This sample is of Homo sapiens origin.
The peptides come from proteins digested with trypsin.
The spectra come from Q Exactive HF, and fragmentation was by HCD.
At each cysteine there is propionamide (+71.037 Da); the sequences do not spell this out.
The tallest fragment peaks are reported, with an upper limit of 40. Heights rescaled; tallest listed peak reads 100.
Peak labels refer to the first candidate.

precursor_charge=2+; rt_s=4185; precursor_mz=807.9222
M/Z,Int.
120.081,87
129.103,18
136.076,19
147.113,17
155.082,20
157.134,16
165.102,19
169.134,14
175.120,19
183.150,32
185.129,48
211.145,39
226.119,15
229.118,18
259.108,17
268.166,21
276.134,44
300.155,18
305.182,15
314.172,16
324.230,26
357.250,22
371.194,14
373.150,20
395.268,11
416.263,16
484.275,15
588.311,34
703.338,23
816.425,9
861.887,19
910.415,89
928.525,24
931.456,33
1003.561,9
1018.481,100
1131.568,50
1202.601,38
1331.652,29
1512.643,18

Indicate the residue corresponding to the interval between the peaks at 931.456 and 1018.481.
Difference 87.025, in line with serine (S) (residue mass 87.032).

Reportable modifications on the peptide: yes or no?
Yes, the peptide bears formylation on S8.

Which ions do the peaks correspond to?
175.12: y1, 416.26: y4, 588.31: y6, 703.34: y7, 816.43: y8, 931.46: y9, 1018.48: y10, 1131.57: y11, 1202.60: y12, 1331.65: y13, 185.13: b2, 484.28: b5, 157.13: a2, 300.16: internal AVE, 314.17: internal EAL, 371.19: internal AVEA

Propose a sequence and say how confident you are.
LAVEALSS[Formyl]LDGDLAGR
Certainty: 0.85